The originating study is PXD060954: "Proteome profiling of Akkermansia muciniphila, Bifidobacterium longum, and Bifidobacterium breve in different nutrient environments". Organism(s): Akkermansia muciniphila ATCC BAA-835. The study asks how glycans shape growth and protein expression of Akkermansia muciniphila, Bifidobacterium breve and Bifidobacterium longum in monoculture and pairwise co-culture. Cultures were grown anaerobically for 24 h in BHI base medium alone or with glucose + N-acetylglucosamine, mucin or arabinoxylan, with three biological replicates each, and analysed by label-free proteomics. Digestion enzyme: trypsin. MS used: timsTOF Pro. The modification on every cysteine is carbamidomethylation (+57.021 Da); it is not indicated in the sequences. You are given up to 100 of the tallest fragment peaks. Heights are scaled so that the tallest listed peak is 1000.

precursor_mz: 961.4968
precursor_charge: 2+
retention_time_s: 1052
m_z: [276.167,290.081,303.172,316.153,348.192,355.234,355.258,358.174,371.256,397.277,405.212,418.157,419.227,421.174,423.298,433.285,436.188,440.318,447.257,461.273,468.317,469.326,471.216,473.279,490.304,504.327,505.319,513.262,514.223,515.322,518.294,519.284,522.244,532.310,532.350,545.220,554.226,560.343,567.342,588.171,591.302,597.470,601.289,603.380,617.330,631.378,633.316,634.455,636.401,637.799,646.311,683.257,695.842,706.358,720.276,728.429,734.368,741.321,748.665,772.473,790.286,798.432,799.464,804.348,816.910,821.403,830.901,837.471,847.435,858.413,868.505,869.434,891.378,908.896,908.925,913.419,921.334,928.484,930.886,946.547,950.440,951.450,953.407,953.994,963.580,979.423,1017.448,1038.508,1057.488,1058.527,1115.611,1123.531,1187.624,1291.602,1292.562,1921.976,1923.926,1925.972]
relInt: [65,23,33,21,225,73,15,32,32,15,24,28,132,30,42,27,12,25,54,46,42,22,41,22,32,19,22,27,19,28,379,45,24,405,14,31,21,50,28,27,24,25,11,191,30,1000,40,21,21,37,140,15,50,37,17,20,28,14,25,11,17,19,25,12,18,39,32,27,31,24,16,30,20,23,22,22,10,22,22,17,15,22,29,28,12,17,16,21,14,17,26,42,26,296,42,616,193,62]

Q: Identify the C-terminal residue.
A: Residue: arginine (R).

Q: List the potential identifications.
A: IAYLAVPASSQSTDLETR
Match probability: 0.99

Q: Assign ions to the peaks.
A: 631.378 -> b6, 1921.976 -> prec, 532.310 -> b5, 518.294 -> y4, 1291.602 -> y12, 348.192 -> b3, 603.380 -> a6, 646.311 -> y12^2, 419.227 -> internal AYLA, 276.167 -> y2, 447.257 -> internal YLAV, 695.842 -> y13^2, 461.273 -> b4, 1123.531 -> y10, 471.216 -> internal PASSQ, 633.316 -> y5, 821.403 -> y7, 637.799 -> y12-NH3^2, 869.434 -> y16^2, 734.368 -> y6, 799.464 -> b8, 405.212 -> y3, 728.429 -> b7, 868.505 -> b9-H2O

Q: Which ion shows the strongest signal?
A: What appears at m/z 631.378 is b6, namely the first 6 residues (IAYLAV), charge 1+.

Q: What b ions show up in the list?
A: b3, b4, b5, b6, b7 and b8.

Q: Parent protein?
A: ABC-2 type transporter (Amuc_1380, B2UKT1), residues 53 to 70.